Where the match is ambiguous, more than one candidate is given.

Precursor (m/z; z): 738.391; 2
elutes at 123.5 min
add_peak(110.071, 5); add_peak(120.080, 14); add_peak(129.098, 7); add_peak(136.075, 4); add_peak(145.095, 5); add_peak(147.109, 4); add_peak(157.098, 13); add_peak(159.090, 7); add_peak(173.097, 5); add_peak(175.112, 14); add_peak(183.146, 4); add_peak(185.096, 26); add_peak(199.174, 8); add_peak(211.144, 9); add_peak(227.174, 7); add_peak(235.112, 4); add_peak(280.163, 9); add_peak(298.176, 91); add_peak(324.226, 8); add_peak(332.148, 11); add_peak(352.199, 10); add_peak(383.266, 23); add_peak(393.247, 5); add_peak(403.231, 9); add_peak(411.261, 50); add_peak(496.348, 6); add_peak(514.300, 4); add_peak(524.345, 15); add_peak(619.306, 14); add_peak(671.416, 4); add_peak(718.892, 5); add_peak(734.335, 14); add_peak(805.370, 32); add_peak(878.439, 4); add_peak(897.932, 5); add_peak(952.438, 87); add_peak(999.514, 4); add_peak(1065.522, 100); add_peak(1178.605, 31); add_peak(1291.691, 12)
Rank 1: SPLIIFADTDIDR
Probability correct: 0.99
Modified residues: none
Calculated monoisotopic mass: 1474.7668 Da
Intensity explained: 80%
Taxon: Heligmosomoides polygyrus
Neutral mass: 1474.767 Da
Stretches of unproven order: S1-P2, T9-D10, I11-R13
Peak assignments: 1065.522: y(9); 298.176: b(3); 952.438: y(8); 411.261: b(4); 805.370: y(7); 1178.605: y(10); 383.266: a(4); 524.345: b(5); 734.335: y(6); 619.306: y(5); 120.080: Imm-F; 157.098: a(2); 1291.691: y(11); 211.144: int. PL; 280.163: b(3)-18; 403.231: y(3); 324.226: int. PLI; 227.174: int. LI; 496.348: a(5); 393.247: b(4)-18; 671.416: b(6)

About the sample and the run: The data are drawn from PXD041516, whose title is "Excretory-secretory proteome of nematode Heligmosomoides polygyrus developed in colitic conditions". Sample from Heligmosomoides polygyrus bakeri. Conditions of this sample: material: excretory-secretory products; time: L4 stage (6 days post infection). Protease: trypsin. The instrument in this experiment was LTQ Orbitrap Elite.